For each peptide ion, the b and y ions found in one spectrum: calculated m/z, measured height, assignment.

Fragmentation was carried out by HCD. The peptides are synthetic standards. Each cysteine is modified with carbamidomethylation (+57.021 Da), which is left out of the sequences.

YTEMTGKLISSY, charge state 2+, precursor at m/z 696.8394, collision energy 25
182.081 <88> [y1]
265.118 <87> [b2]
269.113 <100> [y2]
356.145 <69> [y3]
394.161 <63> [b3]
434.742 <2> [y8^2]
462.728 <3> [b8^2]
469.229 <8> [y4]
500.263 <2> [y9^2]
519.270 <4> [b9^2]
525.201 <17> [b4]
562.786 <6> [b10^2]
564.784 <6> [y10^2]
582.313 <5> [y5]
606.302 <12> [b11^2]
615.308 <7> [y11^2]
626.249 <15> [b5]
683.271 <4> [b6]
710.408 <8> [y6]
767.430 <63> [y7]
811.365 <8> [b7]
868.477 <76> [y8]
924.450 <29> [b8]
999.518 <51> [y9]
1037.534 <69> [b9]
1124.566 <29> [b10]
1128.561 <65> [y10]
1211.598 <13> [b11]
1229.608 <16> [y11]

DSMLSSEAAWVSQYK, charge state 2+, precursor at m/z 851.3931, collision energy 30
147.113 <35> [y1]
203.066 <12> [b2]
310.176 <30> [y2]
334.107 <63> [b3]
438.235 <16> [y3]
447.191 <28> [b4]
525.267 <100> [y4]
534.223 <12> [b5]
624.335 <49> [y5]
750.297 <4> [b7]
810.414 <61> [y6]
821.335 <11> [b8]
881.452 <56> [y7]
892.372 <10> [b9]
952.489 <62> [y8]
1078.451 <7> [b10]
1081.531 <34> [y9]
1168.563 <60> [y10]
1255.595 <100> [y11]
1368.679 <13> [y12]

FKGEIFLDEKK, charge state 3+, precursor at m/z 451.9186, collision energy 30
138.108 <3> [y2^2]
147.113 <13> [y1]
202.629 <3> [y3^2]
260.142 <3> [y4^2]
275.208 <35> [y2]
276.171 <15> [b2]
316.684 <21> [y5^2]
361.697 <2> [b6^2]
390.219 <16> [y6^2]
404.250 <30> [y3]
446.761 <10> [y7^2]
462.235 <31> [b4]
511.282 <2> [y8^2]
519.277 <100> [y4]
539.793 <34> [y9^2]
575.319 <61> [b5]
603.840 <30> [y10^2]
632.361 <100> [y5]
722.387 <40> [b6]
779.430 <43> [y6]
835.471 <2> [b7]
892.514 <10> [y7]
950.498 <3> [b8]
1078.578 <3> [y9]
1079.541 <2> [b9]

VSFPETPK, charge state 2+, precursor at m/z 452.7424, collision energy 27
147.113 <1> [y1]
187.108 <30> [b2]
244.166 <16> [y2]
286.158 <18> [y5^2]
345.213 <9> [y3]
359.692 <38> [y6^2]
474.256 <5> [y4]
571.309 <100> [y5]
718.377 <48> [y6]
805.409 <53> [y7]

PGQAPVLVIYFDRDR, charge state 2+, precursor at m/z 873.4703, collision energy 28
175.119 <100> [y1]
283.140 <35> [b3]
290.146 <6> [y2]
354.177 <46> [b4]
446.247 <48> [y3]
451.230 <6> [b5]
550.298 <12> [b6]
598.825 <4> [y9^2]
663.382 <19> [b7]
696.885 <48> [y11^2]
732.404 <19> [y12^2]
762.451 <12> [b8]
786.414 <10> [b14^2]
796.433 <15> [y13^2]
824.944 <23> [y14^2]
871.406 <10> [y6]
875.535 <17> [b9]
984.490 <10> [y7]
1196.642 <6> [y9]
1295.711 <6> [y10]
1300.694 <35> [b12]
1392.763 <21> [y11]
1571.822 <87> [b14]

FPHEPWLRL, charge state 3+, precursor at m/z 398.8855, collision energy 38
132.102 <13> [y1]
245.128 <2> [b2]
288.203 <51> [y2]
342.713 <1> [y5^2]
382.187 <13> [b3]
401.287 <51> [y3]
475.764 <3> [y7^2]
511.230 <4> [b4]
587.366 <29> [y4]
684.419 <100> [y5]
813.462 <22> [y6]
950.521 <6> [y7]

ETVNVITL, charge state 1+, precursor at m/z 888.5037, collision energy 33
231.098 <15> [b2]
233.150 <12> [y2]
330.166 <26> [b3]
346.234 <5> [y3]
444.209 <91> [b4]
543.277 <100> [b5]
656.361 <10> [b6]
757.409 <6> [b7]

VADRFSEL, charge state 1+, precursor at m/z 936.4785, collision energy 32
171.113 <13> [b2]
286.140 <10> [b3]
348.177 <3> [y3]
442.241 <50> [b4]
495.245 <5> [y4]
589.309 <9> [b5]
651.346 <100> [y5]
676.341 <8> [b6]
766.373 <5> [y6]
805.384 <49> [b7]

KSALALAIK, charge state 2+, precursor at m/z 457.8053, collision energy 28
147.113 <27> [y1]
216.134 <5> [b2]
260.197 <10> [y2]
287.171 <2> [b3]
328.211 <1> [b7^2]
331.234 <8> [y3]
400.255 <2> [b4]
444.318 <6> [y4]
471.293 <4> [b5]
515.355 <11> [y5]
584.377 <8> [b6]
628.439 <11> [y6]
655.414 <25> [b7]
699.476 <34> [y7]
768.498 <19> [b8]
786.508 <100> [y8]

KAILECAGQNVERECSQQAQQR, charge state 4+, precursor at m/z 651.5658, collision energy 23
175.119 <22> [y1]
313.223 <8> [b3]
426.307 <25> [b4]
431.236 <23> [y3]
486.253 <17> [b9^2]
502.273 <51> [y4]
543.274 <33> [b10^2]
555.350 <22> [b5]
592.808 <25> [b11^2]
630.332 <89> [y5]
701.330 <12> [b18^3]
710.323 <73> [y11^2]
715.381 <16> [b6]
759.858 <52> [y12^2]
786.418 <18> [b7]
799.901 <14> [b14^2]
810.381 <35> [b21^3]
816.879 <100> [y13^2]
843.439 <13> [b8]
880.908 <16> [y14^2]
909.419 <19> [y15^2]
923.433 <18> [b16^2]
971.498 <12> [b9]
987.462 <16> [b17^2]
1085.541 <14> [b10]

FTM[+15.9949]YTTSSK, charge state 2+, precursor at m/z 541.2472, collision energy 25
147.113 <4> [y1]
234.145 <6> [y2]
249.123 <46> [b2]
321.177 <9> [y3]
396.159 <10> [b3]
417.189 <25> [y7^2]
422.225 <13> [y4]
467.713 <57> [y8^2]
523.272 <23> [y5]
559.222 <3> [b4]
660.270 <2> [b5]
686.336 <60> [y6]
833.371 <100> [y7]
934.419 <30> [y8]

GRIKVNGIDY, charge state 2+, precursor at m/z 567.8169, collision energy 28
182.081 <7> [y1]
214.130 <2> [b2]
297.108 <22> [y2]
327.214 <2> [b3]
334.714 <2> [b6^2]
363.224 <3> [b7^2]
419.767 <21> [b8^2]
455.309 <11> [b4]
467.214 <1> [y4]
477.280 <100> [b9^2]
554.377 <11> [b5]
581.257 <2> [y5]
668.420 <9> [b6]
680.325 <1> [y6]
725.442 <6> [b7]
838.526 <19> [b8]
921.504 <3> [y8]
953.553 <6> [b9]